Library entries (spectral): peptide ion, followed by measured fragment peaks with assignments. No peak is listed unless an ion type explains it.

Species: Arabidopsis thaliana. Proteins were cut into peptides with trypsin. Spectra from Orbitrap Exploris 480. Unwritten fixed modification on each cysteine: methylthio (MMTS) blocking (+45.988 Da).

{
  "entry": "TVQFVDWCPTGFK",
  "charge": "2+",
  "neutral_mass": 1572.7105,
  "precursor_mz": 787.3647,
  "peaks": [[120.08, 72, "immonium F"], [147.11, 45, "y1"], [159.09, 65, "immonium W"], [201.12, 73, "b2"], [329.18, 54, "b3"], [375.20, 31, "internal VQF"], [549.30, 100, "y5"], [698.30, 64, "y6"], [884.39, 50, "y7"], [999.41, 99, "y8"], [1098.49, 69, "y9"], [1355.60, 37, "y11-H2O"]]
}
Match probability: 99%